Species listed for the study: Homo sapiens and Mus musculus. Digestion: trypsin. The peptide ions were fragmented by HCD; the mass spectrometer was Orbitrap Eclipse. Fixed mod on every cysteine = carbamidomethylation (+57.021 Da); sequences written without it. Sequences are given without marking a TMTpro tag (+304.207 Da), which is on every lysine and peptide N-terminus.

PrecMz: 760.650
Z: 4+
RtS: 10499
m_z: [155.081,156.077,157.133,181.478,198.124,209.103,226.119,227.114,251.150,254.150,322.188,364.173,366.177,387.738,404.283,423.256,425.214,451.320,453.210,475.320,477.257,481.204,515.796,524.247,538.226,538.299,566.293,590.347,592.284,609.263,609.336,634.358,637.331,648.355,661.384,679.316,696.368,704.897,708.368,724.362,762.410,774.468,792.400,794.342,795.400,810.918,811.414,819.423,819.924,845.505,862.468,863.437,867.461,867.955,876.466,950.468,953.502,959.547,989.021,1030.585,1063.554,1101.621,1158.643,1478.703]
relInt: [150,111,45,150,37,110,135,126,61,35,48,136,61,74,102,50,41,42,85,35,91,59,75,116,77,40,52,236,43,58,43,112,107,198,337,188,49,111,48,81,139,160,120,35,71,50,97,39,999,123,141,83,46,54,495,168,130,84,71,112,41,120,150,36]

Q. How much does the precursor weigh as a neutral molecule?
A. Mass (neutral) 3038.571 Da, computed as (m/z − 1.00728) × 4.

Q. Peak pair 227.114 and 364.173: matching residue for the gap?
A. For a gap of 137.059, the match is histidine (H), with residue mass 137.059.

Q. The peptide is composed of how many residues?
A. Number of residues: 28.

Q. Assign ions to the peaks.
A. 819.92 (b14^2); 876.47 (b15^2); 661.38 (b4); 590.35 (b3); 648.36 (b11^2); 679.32 (y6); 950.47 (y9); 774.47 (b5); 1158.64 (b10); 155.08 (internal-PG); 762.41 (b13^2); 364.17 (y3); 226.12 (internal-PGA); 953.50 (b17^2); 227.11 (y2); 845.51 (b6); 1101.62 (b9); 792.40 (y7); 1030.59 (b8); 704.90 (b12^2); 156.08 (y1); 209.10 (y2-H2O); 404.28 (b1); 811.41 (b14-NH3^2); 477.26 (y4); 453.21 (internal-SDLH); 959.55 (b7); 863.44 (y8); 989.02 (b18^2); 251.15 (internal-HL); 366.18 (internal-HLD); 481.20 (internal-HLDD); 867.96 (b15-NH3^2); 810.92 (b14-H2O^2); 322.19 (internal-LHA); 867.46 (b15-H2O^2); 592.28 (y5); 1063.55 (y10); 475.32 (b2)

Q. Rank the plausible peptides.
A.
1) VADALANAAGHLDDLPGALSALSDLHAH [confident]